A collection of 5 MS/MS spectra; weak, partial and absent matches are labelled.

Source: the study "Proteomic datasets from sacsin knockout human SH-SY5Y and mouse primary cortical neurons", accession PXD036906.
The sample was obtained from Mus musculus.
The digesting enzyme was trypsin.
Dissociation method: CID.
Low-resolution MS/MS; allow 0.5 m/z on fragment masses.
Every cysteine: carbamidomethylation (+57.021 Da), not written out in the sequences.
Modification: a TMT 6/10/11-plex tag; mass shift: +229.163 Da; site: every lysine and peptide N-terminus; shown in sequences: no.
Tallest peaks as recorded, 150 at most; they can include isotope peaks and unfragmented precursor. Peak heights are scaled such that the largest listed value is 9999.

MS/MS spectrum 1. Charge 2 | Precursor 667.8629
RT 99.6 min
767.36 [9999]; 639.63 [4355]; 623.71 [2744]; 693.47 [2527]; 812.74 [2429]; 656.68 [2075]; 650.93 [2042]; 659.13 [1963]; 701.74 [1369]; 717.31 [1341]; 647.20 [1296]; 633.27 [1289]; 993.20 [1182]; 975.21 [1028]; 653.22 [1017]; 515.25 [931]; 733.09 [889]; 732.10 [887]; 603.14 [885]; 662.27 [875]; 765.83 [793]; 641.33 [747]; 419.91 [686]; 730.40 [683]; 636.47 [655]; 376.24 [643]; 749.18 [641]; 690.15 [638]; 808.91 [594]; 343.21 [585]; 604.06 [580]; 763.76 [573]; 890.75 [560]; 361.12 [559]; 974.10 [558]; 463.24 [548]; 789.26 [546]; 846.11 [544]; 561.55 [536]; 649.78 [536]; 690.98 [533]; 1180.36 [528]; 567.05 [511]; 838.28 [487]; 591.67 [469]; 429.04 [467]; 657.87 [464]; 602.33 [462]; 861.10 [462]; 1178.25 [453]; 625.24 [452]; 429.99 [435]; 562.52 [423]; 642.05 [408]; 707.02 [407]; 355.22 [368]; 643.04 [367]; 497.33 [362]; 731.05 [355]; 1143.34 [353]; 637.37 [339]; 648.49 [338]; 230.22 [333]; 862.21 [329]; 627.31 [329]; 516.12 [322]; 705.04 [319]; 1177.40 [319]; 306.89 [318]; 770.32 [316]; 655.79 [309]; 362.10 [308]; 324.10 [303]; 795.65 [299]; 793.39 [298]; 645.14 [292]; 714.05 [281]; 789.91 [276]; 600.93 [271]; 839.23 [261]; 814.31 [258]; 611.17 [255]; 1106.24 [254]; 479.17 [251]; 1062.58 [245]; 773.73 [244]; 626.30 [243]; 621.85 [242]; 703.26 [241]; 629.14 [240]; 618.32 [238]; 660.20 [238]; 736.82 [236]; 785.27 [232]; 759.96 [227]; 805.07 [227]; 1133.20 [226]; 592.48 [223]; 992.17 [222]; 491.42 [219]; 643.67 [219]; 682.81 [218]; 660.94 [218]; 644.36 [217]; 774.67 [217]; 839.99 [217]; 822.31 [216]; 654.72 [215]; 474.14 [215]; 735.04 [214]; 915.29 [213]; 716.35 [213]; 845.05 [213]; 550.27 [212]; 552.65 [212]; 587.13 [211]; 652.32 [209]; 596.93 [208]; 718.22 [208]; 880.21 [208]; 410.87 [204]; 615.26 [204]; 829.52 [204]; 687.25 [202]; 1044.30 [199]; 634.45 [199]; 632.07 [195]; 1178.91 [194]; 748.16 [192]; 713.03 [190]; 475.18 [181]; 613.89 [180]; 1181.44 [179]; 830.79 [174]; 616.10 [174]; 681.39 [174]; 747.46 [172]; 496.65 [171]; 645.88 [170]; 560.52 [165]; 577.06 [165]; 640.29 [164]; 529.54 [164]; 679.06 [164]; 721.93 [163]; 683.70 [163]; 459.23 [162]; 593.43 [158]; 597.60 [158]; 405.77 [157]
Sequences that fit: {"LMEELESVR": "probable, 90%"}
Modified residues: only the fixed ones
Elemental formula: C54[13C]4H100N13[15N]O19S
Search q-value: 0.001
Precursor neutral mass: 1333.711 Da
Order taken from the database: L1-M2, E3-E6, S7-R9
Ions assigned: [(361.12, "y3"), (474.14, "b2"), (603.14, "b3 or y5"), (732.10, "y6 or b4"), (975.21, "y8-17")]

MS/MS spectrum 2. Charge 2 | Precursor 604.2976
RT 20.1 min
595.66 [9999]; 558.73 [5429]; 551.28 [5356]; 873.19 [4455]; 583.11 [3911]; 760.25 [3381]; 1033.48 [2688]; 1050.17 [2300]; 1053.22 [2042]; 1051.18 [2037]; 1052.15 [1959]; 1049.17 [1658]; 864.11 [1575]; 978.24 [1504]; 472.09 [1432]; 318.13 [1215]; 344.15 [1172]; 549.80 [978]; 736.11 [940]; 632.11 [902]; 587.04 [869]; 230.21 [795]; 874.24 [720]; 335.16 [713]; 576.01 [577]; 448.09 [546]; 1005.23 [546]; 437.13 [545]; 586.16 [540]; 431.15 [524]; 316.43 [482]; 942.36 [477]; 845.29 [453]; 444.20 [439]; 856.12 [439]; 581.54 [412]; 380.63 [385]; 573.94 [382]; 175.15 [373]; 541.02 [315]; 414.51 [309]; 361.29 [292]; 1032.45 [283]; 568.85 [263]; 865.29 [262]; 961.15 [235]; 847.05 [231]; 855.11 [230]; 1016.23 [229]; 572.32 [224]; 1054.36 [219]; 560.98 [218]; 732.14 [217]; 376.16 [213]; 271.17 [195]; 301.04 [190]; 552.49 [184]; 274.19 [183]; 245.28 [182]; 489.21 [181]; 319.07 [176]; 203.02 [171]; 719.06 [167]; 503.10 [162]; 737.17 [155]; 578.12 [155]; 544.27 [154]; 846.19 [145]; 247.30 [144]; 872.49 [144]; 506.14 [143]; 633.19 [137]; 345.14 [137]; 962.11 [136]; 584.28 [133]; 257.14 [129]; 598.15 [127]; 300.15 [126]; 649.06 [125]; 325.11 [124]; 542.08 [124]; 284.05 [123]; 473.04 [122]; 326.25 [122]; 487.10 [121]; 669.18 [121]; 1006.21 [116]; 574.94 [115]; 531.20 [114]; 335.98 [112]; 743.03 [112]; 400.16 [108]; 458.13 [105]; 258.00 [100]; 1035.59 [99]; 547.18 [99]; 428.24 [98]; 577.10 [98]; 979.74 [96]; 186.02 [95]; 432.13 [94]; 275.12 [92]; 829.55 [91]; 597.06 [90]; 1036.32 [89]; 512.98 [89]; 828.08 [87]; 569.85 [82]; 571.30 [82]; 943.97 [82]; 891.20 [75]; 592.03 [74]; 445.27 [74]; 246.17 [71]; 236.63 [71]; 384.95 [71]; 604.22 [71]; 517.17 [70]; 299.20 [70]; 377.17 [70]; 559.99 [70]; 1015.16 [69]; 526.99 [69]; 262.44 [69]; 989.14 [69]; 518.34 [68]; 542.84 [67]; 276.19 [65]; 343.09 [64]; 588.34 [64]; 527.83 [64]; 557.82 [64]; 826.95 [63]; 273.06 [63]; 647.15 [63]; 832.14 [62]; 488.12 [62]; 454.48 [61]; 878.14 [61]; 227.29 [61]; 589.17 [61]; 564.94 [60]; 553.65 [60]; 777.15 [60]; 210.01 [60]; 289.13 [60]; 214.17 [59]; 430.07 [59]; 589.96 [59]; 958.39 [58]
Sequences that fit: {"NQCQLCR": "secure, 99%"}
Modified residues: only the fixed ones
Elemental formula: C44[13C]4H83N16[15N]O15S2
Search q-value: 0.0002
Precursor neutral mass: 1206.581 Da
Order taken from the database: none
Ions assigned: [(335.16, "y2"), (344.15, "b1"), (431.15, "y3-17"), (432.13, "y3-17 iso1"), (444.20, "a2"), (448.09, "y3"), (472.09, "b2"), (473.04, "b2 iso1"), (576.01, "y4"), (577.10, "y4 iso1"), (632.11, "b3"), (633.19, "b3 iso1"), (736.11, "y5"), (737.17, "y5 iso1"), (760.25, "b4"), (845.29, "a5"), (856.12, "b5-17"), (864.11, "y6"), (865.29, "y6 iso1"), (873.19, "b5"), (874.24, "b5 iso1"), (1016.23, "b6-17"), (1033.48, "b6")]

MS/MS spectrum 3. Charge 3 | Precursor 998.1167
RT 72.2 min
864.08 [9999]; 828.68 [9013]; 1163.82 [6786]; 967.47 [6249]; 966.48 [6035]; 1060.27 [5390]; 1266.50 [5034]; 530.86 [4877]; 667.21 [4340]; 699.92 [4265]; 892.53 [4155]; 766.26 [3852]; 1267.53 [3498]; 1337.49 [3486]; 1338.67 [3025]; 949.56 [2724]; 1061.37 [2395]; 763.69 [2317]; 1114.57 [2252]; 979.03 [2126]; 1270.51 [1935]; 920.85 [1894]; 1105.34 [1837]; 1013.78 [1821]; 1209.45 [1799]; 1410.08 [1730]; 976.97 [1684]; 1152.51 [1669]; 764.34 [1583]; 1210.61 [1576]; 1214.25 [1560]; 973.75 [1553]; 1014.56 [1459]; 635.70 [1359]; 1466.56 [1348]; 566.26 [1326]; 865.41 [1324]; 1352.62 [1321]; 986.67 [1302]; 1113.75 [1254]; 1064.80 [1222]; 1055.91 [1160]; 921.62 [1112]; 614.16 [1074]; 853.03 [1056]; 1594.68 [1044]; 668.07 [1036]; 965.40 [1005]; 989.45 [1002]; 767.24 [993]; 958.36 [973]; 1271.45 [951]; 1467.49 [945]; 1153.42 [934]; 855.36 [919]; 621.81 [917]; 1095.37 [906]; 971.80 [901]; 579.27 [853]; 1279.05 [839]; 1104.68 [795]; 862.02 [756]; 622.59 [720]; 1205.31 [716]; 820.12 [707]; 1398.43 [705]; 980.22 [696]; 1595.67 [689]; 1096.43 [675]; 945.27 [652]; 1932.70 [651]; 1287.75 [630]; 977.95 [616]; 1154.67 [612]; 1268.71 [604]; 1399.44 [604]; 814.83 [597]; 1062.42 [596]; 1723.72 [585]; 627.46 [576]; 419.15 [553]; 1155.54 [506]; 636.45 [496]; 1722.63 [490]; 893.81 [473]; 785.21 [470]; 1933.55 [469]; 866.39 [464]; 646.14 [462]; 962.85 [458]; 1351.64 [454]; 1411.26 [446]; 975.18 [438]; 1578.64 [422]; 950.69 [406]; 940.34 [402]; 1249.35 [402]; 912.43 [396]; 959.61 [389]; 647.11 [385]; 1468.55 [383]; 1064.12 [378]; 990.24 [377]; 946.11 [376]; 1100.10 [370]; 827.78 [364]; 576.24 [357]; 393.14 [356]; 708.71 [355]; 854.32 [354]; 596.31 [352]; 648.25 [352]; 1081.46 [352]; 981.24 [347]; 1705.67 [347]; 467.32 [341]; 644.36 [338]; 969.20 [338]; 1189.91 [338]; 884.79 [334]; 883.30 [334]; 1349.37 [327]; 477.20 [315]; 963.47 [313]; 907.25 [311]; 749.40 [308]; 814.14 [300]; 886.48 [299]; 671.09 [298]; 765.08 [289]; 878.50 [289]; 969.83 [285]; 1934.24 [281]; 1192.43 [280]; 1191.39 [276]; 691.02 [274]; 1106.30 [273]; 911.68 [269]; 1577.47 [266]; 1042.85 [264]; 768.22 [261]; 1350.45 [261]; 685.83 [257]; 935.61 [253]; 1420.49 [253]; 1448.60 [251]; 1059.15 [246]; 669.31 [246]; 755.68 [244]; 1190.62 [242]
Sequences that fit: {"SCHGNCDPIQQEAGGGETVVTFEDR": "secure, 99%"}
Modified residues: only the fixed ones
Elemental formula: C119[13C]4H191N36[15N]O46S2
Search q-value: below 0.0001
Precursor neutral mass: 2991.328 Da
Order taken from the database: S1-C2, G4-N5, E23-D24
Ions assigned: [(419.15, "y3"), (477.20, "b2"), (530.86, "b7^2"), (566.26, "y4"), (579.27, "b8^2"), (614.16, "b3"), (635.70, "b9^2"), (667.21, "y5"), (668.07, "y5 iso1"), (699.92, "b10^2"), (763.69, "b11^2"), (766.26, "y6"), (785.21, "b5"), (828.68, "b12^2"), (853.03, "y16-18^2"), (855.36, "b13-17^2 or b13-18^2"), (864.08, "b13^2"), (865.41, "y7"), (866.39, "y7 iso1"), (892.53, "b14^2"), (920.85, "b15^2"), (945.27, "b6"), (946.11, "b6 iso1"), (949.56, "b16^2"), (958.36, "y18-17^2 or y18-18^2"), (966.48, "y8"), (1013.78, "b17^2"), (1055.91, "b18-17^2 or b18-18^2"), (1060.27, "b7"), (1061.37, "b7 iso1"), (1064.80, "b18^2"), (1095.37, "y9"), (1096.43, "y9 iso1"), (1105.34, "b19-17^2 or b19-18^2"), (1113.75, "b19^2"), (1152.51, "y10"), (1153.42, "y10 iso1"), (1163.82, "b20^2"), (1189.91, "y22^2"), (1192.43, "y11-17"), (1209.45, "y11"), (1210.61, "y11 iso1"), (1214.25, "b21^2"), (1266.50, "y12"), (1267.53, "y12 iso1"), (1270.51, "b9"), (1271.45, "b9 iso1"), (1279.05, "b22-17^2 or b22-18^2"), (1337.49, "y13"), (1398.43, "b10"), (1399.44, "b10 iso1"), (1410.08, "b24^2"), (1448.60, "y14-18"), (1466.56, "y14"), (1467.49, "y14 iso1"), (1594.68, "y15"), (1595.67, "y15 iso1"), (1722.63, "y16"), (1723.72, "y16 iso1")]

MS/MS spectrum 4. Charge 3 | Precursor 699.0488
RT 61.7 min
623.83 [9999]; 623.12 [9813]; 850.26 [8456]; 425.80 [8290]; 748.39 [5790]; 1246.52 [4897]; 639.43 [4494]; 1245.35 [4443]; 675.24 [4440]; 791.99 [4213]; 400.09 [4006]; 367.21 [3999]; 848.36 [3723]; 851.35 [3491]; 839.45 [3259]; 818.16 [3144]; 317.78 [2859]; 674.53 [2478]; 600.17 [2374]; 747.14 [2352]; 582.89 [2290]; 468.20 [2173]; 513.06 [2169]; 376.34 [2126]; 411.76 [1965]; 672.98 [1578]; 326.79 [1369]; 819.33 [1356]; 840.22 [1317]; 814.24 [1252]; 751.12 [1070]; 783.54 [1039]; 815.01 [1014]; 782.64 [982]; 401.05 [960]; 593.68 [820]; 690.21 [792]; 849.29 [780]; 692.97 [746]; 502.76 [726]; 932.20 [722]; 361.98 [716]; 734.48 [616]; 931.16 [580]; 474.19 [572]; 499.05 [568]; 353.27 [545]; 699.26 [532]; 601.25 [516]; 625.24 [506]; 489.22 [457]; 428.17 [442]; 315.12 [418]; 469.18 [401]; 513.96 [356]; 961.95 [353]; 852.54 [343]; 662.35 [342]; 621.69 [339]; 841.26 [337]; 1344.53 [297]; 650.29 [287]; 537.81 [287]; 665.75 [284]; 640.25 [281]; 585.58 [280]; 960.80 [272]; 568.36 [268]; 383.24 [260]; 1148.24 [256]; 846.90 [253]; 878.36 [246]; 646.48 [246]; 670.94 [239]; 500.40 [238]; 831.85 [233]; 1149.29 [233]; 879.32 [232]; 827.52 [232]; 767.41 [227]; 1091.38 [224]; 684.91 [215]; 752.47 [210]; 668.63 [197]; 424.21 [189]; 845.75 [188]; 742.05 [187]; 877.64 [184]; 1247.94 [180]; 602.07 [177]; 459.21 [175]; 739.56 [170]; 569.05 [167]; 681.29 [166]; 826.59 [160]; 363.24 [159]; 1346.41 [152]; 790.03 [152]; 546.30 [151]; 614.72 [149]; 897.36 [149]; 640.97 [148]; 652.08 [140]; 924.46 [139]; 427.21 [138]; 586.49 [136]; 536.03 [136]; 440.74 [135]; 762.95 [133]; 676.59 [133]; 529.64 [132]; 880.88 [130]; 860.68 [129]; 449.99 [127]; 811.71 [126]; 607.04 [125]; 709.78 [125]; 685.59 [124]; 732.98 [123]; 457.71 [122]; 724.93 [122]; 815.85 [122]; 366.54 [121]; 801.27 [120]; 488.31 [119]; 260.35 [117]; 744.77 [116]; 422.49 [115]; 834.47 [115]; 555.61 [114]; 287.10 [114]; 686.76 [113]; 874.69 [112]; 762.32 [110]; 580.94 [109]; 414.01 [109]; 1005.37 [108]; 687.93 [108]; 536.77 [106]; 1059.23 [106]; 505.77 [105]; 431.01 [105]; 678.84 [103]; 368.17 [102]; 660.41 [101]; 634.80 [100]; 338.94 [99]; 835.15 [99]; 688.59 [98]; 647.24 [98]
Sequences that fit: {"THPSVVPGCIAFSLPQR": "secure, 99%"}
Modified residues: only the fixed ones
Elemental formula: C91[13C]4H152N25[15N]O25S
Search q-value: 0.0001
Precursor neutral mass: 2094.125 Da
Order taken from the database: T1-H2, P3-S4, C9-I10, P15-Q16
Ions assigned: [(326.79, "b4^2"), (376.34, "b5^2"), (400.09, "y3"), (401.05, "y3 iso1"), (425.80, "b6^2"), (468.20, "b2"), (469.18, "b2 iso1"), (474.19, "b7^2"), (502.76, "b8^2"), (513.06, "y4"), (513.96, "y4 iso1"), (582.89, "b9^2 or y16-18^3"), (600.17, "y5"), (601.25, "y5 iso1"), (623.12, "y11^2"), (639.43, "b10^2"), (672.98, "y12^2"), (675.24, "b11^2"), (747.14, "y6"), (748.39, "b12^2"), (751.12, "b5"), (782.64, "b13-18^2"), (791.99, "b13^2"), (814.24, "y15^2"), (818.16, "y7"), (819.33, "y7 iso1"), (839.45, "b14-18^2"), (848.36, "b14^2"), (850.26, "b6"), (851.35, "b6 iso1"), (960.80, "b16^2"), (1091.38, "y9"), (1148.24, "y10"), (1149.29, "y10 iso1"), (1245.35, "y11"), (1344.53, "y12")]

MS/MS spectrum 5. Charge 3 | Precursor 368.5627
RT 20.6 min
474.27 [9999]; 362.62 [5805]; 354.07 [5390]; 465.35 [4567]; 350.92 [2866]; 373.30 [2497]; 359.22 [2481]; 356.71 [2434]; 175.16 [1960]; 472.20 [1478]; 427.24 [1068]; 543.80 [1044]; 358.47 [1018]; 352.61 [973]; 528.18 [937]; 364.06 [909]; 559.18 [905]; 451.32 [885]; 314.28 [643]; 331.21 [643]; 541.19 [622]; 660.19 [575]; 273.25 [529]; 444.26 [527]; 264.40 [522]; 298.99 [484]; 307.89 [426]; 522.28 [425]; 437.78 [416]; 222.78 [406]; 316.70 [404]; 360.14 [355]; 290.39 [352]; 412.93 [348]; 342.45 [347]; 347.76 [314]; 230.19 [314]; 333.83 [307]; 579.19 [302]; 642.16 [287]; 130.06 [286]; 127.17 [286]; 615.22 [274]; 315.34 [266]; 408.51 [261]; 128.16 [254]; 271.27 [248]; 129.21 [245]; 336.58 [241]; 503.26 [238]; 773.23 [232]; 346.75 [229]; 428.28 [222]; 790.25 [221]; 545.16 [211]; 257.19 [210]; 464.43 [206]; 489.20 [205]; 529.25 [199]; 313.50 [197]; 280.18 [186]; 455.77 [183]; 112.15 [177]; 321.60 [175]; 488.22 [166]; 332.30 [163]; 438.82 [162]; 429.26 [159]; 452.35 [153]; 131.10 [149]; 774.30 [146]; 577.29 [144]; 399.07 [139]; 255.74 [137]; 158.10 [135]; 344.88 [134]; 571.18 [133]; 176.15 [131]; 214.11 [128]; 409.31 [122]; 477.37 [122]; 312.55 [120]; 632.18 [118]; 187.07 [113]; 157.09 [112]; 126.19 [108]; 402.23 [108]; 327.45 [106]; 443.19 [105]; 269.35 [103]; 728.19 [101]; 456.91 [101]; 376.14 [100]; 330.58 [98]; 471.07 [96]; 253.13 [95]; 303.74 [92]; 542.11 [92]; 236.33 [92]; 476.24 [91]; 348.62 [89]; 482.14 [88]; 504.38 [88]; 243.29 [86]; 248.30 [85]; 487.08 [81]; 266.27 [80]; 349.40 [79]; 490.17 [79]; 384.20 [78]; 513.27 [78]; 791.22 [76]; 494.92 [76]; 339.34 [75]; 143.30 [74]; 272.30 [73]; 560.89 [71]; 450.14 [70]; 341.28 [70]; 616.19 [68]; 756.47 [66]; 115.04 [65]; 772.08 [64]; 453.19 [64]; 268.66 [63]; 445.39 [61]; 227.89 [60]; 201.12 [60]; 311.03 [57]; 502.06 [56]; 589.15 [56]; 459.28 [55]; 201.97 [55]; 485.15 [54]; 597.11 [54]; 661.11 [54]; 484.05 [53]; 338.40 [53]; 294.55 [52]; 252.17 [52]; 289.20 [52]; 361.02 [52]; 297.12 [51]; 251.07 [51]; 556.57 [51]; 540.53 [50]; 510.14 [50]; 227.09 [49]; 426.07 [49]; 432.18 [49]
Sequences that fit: {"ELSTLRR": "uncertain, 50%", "EISTIRR": "uncertain, 50%"}
Precursor neutral mass: 1102.666 Da
Ions assigned (first sequence): [(175.16, "y1"), (273.25, "y4^2"), (316.70, "y5^2"), (359.22, "b1"), (360.14, "b1 iso1"), (362.62, "precursor-18^3"), (373.30, "y6^2"), (427.24, "y3-17"), (428.28, "y3-17 iso1"), (465.35, "b6^2"), (472.20, "b2"), (559.18, "b3"), (660.19, "b4"), (661.11, "b4 iso1")]